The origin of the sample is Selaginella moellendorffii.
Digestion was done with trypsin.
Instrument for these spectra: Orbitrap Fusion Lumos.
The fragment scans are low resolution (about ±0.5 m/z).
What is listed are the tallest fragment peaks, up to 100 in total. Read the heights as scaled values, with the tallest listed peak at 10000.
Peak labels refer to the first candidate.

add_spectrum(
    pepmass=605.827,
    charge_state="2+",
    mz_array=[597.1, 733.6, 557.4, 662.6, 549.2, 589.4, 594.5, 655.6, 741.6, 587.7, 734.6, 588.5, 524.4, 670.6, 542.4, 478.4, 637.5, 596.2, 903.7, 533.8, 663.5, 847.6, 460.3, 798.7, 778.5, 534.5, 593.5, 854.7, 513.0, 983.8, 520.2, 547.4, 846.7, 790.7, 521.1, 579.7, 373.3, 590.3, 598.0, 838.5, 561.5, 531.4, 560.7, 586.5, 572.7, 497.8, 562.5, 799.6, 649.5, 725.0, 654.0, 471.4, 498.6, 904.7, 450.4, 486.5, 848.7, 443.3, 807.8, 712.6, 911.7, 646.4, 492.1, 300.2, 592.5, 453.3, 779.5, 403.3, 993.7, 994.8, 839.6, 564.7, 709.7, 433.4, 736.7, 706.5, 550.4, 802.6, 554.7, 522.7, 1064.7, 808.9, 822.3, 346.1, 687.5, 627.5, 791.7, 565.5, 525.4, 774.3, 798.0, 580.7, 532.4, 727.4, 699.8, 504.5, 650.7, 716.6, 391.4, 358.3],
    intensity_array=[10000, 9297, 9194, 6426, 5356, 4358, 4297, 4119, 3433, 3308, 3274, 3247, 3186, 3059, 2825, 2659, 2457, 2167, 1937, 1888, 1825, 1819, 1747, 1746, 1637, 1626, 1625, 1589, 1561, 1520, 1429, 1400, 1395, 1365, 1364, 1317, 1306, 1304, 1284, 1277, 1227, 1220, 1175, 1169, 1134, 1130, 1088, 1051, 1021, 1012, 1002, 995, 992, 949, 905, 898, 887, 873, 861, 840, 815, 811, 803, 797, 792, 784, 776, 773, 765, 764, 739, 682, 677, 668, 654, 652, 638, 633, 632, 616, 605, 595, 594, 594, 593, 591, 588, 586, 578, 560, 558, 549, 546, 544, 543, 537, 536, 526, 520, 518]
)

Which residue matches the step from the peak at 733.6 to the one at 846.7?
Gap of 113.1 observed, consistent with residue mass 113.1 for leucine or isoleucine (L/I).

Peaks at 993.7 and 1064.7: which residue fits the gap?
Observed difference: 71.0. Matching residue: alanine (A). Residue mass: 71.0.

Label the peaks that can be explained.
662.6: y6, 733.6: y7, 846.7: y8, 903.7: y9, 478.4: b5, 646.4: b7, 993.7: b10, 1064.7: b11, 547.4: y5-H2O, 716.6: y7-NH3, 460.3: b5-H2O, 531.4: b6-H2O, 450.4: a5, 597.1: precursor-H2O 2+, 532.4: b6-H2O isotope, 663.5: y6 isotope, 734.6: y7 isotope, 904.7: y9 isotope

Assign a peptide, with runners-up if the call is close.
GSYGLAPYLAAK [almost certain]

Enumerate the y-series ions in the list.
y6, y7, y8 and y9.

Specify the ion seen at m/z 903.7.
The peak at m/z 903.7 is y9: the last 9 residues (GLAPYLAAK), charge 1+.

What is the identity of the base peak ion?
You are looking at precursor-H2O 2+ at m/z 597.1, which corresponds to the whole peptide after loss of water.

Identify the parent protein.
ABC transporter domain-containing protein (SELMODRAFT_185031, D8T3E2), residues 463 to 474; it is shared, with other genes numbering 1.